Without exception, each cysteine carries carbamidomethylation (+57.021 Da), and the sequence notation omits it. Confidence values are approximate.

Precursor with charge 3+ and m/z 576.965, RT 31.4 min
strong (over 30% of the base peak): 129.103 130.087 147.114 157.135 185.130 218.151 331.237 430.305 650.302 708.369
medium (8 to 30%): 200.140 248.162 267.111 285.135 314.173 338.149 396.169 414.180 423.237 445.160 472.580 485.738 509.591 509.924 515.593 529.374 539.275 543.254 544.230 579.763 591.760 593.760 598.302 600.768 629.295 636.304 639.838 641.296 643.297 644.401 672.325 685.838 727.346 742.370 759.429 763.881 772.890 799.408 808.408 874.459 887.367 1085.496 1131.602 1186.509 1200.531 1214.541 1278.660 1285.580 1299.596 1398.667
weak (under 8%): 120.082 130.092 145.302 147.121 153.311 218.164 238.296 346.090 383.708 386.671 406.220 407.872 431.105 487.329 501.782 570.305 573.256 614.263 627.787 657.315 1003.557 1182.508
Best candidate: LAEHFEKDDDVVIAK
Estimated probability: 99%
Modifications: none | Explained intensity: 76% | Bonds covered: 14 of 14 | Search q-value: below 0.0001 | Species: Trichoplusia ni | Neutral mass: 1727.873 Da | Order not shown by the fragments: none
Labelled peaks: 147.114 is y1, 218.151 is y2, 331.237 is y3, 430.305 is y4, 529.374 is y5, 644.401 is y6, 759.429 is y7, 874.459 is y8, 501.782 is y9++, 1131.602 is y10, 1278.660 is y11, 639.838 is y11++, 708.369 is y12++, 472.580 is y12+++, 772.890 is y13++, 515.593 is y13+++, 808.408 is y14++, 539.275 is y14+++, 185.130 is b2, 314.173 is b3, 598.302 is b5, 727.346 is b6, 485.738 is b8++, 1085.496 is b9, 543.254 is b9++, 1200.531 is b10, 600.768 is b10++, 1299.596 is b11, 650.302 is b11++, 1398.667 is b12, 129.103 is y1-H2O, 130.087 is y1-NH3, 200.140 is y2-H2O, 763.881 is y13-H2O++, 799.408 is y14-H2O++, 1182.508 is b10-H2O, 591.760 is b10-H2O++, 641.296 is b11-H2O++, 157.135 is a2, 570.305 is a5, 267.111 is internal-EH, 285.135 is internal-HF, 338.149 is internal-AEH, 346.090 is internal-DDD, 396.169 is internal-EHF-H2O, 414.180 is internal-EHF, 445.160 is internal-DDDV, 120.082 is imm. F

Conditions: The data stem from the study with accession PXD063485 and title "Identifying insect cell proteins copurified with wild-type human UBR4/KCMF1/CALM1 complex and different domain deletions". The material is from Trichoplusia ni. Experimental condition: strain: High Five cells; material: purified recombinant human UBR4/KCMF1/CALM1 complex with copurified insect proteins; extract: HisTrap affinity and size-exclusion purification. Digestion of the proteins employed trypsin. MS/MS on Orbitrap Exploris 480, fragmentation by HCD.